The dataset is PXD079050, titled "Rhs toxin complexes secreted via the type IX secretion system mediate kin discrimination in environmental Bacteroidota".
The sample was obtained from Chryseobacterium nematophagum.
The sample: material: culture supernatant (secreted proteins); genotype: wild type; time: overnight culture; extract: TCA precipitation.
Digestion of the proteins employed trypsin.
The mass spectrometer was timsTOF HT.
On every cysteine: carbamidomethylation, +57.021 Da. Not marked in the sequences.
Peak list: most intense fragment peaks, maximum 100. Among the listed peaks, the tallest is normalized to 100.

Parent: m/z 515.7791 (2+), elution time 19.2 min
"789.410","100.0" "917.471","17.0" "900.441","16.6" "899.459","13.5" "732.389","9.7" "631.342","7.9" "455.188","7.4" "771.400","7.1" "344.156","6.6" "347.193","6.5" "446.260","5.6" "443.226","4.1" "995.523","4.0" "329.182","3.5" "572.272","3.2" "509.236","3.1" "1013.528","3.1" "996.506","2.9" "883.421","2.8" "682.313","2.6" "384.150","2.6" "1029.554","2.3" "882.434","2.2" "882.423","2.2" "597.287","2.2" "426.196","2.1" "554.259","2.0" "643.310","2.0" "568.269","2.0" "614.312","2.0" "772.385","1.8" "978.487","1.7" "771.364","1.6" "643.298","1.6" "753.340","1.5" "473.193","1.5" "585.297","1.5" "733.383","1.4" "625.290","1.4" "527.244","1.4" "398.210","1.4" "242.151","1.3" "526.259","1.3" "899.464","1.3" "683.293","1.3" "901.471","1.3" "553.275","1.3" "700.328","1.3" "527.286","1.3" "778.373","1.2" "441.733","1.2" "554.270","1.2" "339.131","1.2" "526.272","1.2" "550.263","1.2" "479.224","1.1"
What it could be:
1. LQGTNAVEAK: 99%
Chemical formula: C43H75N13O16; Share of listed intensity explained: 71%; Bonds covered: 6 of 9; Observed mass: 1029.544 Da; Residues whose order the peaks leave open: N5-A6, E8-K10
What each peak is: b2 (242.151), y3-H2O (329.182), internal-GTNA (344.156), y3 (347.193), y4 (446.260), b6-NH3 (568.269), b6 (585.297), y6-NH3 (614.312), y6 (631.342), y7 (732.389), y8-H2O (771.400), y8-NH3 (772.385), y8 (789.410), y9-H2O (899.459), y9-NH3 (900.441), y9 (917.471)